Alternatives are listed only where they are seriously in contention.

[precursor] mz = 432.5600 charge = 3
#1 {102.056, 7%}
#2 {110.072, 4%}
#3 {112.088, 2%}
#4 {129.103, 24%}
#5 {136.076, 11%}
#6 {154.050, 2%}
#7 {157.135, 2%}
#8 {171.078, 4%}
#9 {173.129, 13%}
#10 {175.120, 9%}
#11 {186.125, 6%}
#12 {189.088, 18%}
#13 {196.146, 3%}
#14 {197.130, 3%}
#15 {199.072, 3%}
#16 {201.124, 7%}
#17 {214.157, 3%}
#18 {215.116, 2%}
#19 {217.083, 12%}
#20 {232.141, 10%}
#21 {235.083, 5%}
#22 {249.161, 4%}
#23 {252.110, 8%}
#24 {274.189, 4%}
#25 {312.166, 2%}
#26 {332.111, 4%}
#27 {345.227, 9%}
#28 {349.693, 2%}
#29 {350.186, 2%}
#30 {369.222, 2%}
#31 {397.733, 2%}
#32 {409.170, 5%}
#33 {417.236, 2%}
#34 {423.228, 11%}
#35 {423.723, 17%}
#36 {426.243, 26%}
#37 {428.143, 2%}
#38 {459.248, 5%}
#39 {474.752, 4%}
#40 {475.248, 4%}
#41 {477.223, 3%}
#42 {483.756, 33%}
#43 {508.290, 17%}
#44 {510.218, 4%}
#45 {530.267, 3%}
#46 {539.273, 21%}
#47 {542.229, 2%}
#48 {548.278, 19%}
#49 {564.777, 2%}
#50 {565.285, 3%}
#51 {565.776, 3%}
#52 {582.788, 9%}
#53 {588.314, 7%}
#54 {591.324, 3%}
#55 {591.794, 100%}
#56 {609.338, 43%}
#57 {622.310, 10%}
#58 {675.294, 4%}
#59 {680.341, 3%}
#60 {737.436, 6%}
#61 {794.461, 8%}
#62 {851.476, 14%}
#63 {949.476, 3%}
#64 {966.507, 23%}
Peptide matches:
#1 ISEN[Deamidated]GGKTYLGR - firm, 99%
Modified residues: deamidation on N4; Theoretical neutral mass: 1294.6517 Da; Intensity explained: 74%; Protein match: 2-isopropylmalate synthase (leuA, A0A1M6E579); Position in protein: 467-478
Annotated peaks:
* 591.794 = y11++
* 609.338 = y5+
* 483.756 = y9++
* 426.243 = y8++
* 966.507 = y9+
* 539.273 = y10-H2O++
* 548.278 = y10++
* 189.088 = int SE-CO
* 508.290 = y4+
* 851.476 = y8+
* 173.129 = a2+
* 217.083 = int SE
* 136.076 = immonium Y
* 232.141 = y2+
* 582.788 = y11-H2O++
* 345.227 = y3+
* 175.120 = y1+
* 794.461 = y7+
* 201.124 = b2+
* 102.056 = immonium E
* 737.436 = y6+
* 186.125 = int GK
* 474.752 = y9-H2O++
* 332.111 = int SEN[Deamidated]
* 475.248 = y9-NH3++
* 199.072 = int SE-H2O
* 591.324 = y5-H2O+
* 949.476 = y9-NH3+
* 397.733 = y7++
* 215.116 = y2-NH3+
* 369.222 = y6++
* 417.236 = y8-H2O++
* 112.088 = immonium R-NH3

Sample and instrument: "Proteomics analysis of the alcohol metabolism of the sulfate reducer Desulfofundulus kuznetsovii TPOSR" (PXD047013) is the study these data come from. Source organism: Desulfofundulus sp. TPOSR. Recorded for this sample: strain: TPOSR (DSM 110707); genome: GCF_011393055.1; material: cells; treatment: methanol (20 mM) as electron donor; time: mid-exponential phase. enzyme=trypsin. Spectra from Orbitrap Exploris 480, fragmentation method HCD.